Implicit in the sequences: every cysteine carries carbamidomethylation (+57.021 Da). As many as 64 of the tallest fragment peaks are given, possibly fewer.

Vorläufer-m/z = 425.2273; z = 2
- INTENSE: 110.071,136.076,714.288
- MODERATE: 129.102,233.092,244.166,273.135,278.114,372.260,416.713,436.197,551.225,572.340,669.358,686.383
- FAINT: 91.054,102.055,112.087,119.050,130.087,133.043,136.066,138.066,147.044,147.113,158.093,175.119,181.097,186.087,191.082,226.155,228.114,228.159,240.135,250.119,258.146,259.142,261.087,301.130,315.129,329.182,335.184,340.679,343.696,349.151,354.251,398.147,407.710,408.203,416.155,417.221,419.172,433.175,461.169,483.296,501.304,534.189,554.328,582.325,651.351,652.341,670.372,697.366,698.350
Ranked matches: {"YNAEKPK": "99%"}
Monoisotopic mass: 848.4392 Da
Cleavages seen: 6 of 6
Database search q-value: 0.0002
From protein: Catalase (CAT, F7D854)
Residues: 536-542
Precursor neutral mass: 848.440 Da
Annotated peaks:
E immonium	102.055
y1-H2O	129.102
y1-NH3	130.087
Y immonium	136.076
y1	147.113
internal NA-CO	158.093
internal NA	186.087
y2-H2O	226.155
internal EK-H2O	240.135
y2	244.166
a2	250.119
internal EK	258.146
b2-NH3	261.087
b2	278.114
internal NAE	315.129
internal AEK	329.182
y6-NH3++	335.184
y6++	343.696
b3	349.151
y3-H2O	354.251
y3	372.260
p-NH3++	416.713
b4-NH3	461.169
y4-H2O	483.296
y4	501.304
y5-H2O	554.328
y5	572.340
y6-NH3	669.358
y6	686.383

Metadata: In terms of species, the sample is from Equus caballus. Recorded for this sample: material: seminal plasma. Digestion: trypsin. The instrument was Q Exactive HF, and the fragmentation method was HCD.